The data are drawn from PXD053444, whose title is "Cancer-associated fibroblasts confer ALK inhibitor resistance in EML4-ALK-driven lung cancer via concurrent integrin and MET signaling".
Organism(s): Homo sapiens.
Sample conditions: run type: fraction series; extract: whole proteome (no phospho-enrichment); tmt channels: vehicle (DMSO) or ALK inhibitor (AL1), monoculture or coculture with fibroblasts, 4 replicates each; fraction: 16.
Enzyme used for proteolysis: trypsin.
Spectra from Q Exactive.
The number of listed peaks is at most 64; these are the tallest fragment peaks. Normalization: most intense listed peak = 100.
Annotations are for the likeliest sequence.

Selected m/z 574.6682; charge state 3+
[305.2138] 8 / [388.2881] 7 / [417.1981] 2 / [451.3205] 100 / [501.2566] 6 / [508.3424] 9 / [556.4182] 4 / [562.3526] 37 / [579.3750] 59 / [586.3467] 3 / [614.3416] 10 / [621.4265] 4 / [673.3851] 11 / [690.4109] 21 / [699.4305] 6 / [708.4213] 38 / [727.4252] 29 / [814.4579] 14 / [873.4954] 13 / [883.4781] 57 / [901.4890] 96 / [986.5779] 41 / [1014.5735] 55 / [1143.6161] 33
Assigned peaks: 451.3205 y1, 579.3750 y2, 708.4213 y3, 501.2566 b4, 614.3416 b5, 727.4252 b6, 814.4579 b7, 901.4890 b8, 1014.5735 b9, 1143.6161 b10, 562.3526 y2-NH3, 690.4109 y3-H2O, 883.4781 b8-H2O, 586.3467 a5, 699.4305 a6, 873.4954 a8, 986.5779 a9, 417.1981 int(SSIE), 305.2138 tag ion
Potential peptides:
* ASWRIISSIEQK(+304.21): firm, 99%
Mods: a TMTpro tag on K12
Formula: C71[13C]7H129N19[15N]2O22
Theoretical neutral mass: 1720.9797 Da
Intensity explained: 95%
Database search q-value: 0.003
From protein: 14-3-3 protein epsilon (YWHAE, P62258)
Position in protein: 58-69
Measured neutral mass: 1720.983 Da
Order taken from the database: A1-R4